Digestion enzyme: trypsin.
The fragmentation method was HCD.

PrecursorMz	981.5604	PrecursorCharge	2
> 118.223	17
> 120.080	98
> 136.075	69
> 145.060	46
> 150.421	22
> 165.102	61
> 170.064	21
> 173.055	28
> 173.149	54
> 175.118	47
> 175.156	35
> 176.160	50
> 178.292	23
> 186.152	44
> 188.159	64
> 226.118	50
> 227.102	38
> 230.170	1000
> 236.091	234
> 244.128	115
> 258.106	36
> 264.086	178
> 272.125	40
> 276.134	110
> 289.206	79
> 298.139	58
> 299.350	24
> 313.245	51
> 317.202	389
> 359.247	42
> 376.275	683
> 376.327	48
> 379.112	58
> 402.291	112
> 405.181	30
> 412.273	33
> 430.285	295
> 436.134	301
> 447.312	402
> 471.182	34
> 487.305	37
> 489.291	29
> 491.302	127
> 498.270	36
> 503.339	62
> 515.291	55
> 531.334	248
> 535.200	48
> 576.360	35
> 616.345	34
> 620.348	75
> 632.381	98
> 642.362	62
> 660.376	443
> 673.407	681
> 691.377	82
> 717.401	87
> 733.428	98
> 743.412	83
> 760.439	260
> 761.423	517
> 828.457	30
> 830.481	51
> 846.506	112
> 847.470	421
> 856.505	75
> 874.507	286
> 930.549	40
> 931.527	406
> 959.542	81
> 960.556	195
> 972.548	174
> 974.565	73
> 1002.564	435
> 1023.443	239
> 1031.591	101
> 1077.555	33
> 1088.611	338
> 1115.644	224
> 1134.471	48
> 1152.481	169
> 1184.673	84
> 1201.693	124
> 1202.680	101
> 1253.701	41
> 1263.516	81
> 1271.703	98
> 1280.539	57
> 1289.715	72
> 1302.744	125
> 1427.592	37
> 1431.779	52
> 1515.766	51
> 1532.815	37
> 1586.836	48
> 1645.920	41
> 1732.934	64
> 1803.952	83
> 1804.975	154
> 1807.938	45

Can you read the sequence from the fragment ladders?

The precursor ion (m/z 981.5604, charge 2+) has a neutral mass of 1961.106 Da.

y series, reading in from the C-terminus, initial value water plus a proton (19.018):
y1 376.275: +357.257 = K(+229.16)
y2 447.312: +71.037 = A
y3 576.360: +129.048 = E
y4 673.407: +97.047 = P
y5 760.439: +87.032 = S
y6 847.470: +87.031 = S
y7 960.556: +113.086 = L/I
y8 1031.591: +71.035 = A
y9 1088.611: +57.020 = G
y10 1201.693: +113.082 = L/I
y11 1302.744: +101.051 = T
y12 1431.779: +129.035 = E
y14 1645.920: +214.141 = tentatively L/I + T, order unknown
Subtracting the last y ion from MH+: 316.19 = S with the terminal +229.16

Reading the b ions from the N-terminus, with a proton (1.007) as the start:
b1 317.202: +316.195 = S with the terminal +229.16
b2 430.285: +113.083 = L/I
b3 531.334: +101.049 = T
b4 660.376: +129.042 = E
b5 761.423: +101.047 = T
b6 874.507: +113.084 = L/I
b7 931.527: +57.020 = G
b8 1002.564: +71.037 = A
b9 1115.644: +113.080 = L/I
b10 1202.680: +87.036 = S
b11 1289.715: +87.035 = S
b? 1586.836: +297.121 = a gap of unknown composition
From the final b ion to the whole peptide (MH+ minus water): 357.27 = K(+229.16)

Sequence matched: (+229.16)-SLTETLGAISSPEAK(+229.16) (theoretical mass 1961.109 Da). Caveat: nothing in these steps tells L from I.

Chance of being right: 99%
Fragment ions: 227.102 (int(PE)) | 230.170 (tag ion) | 272.125 (int(SSP)) | 289.206 (a1) | 298.139 (int(PEA)) | 317.202 (b1) | 359.247 (y1-NH3) | 376.275 (y1) | 402.291 (a2) | 412.273 (b2-H2O) | 430.285 (b2) | 447.312 (y2) | 503.339 (a3) | 531.334 (b3) | 576.360 (y3) | 632.381 (a4) | 642.362 (b4-H2O) | 660.376 (b4) | 673.407 (y4) | 733.428 (a5) | 743.412 (b5-H2O) | 760.439 (y5) | 761.423 (b5) | 846.506 (a6) | 847.470 (y6) | 874.507 (b6) | 931.527 (b7) | 960.556 (y7) | 972.548 (p-H2O^2) | 974.565 (a8) | 1002.564 (b8) | 1031.591 (y8) | 1088.611 (y9) | 1115.644 (b9) | 1184.673 (b10-H2O) | 1201.693 (y10) | 1202.680 (b10) | 1271.703 (b11-H2O) | 1289.715 (b11) | 1302.744 (y11) | 1431.779 (y12) | 1586.836 (b14) | 1645.920 (y14)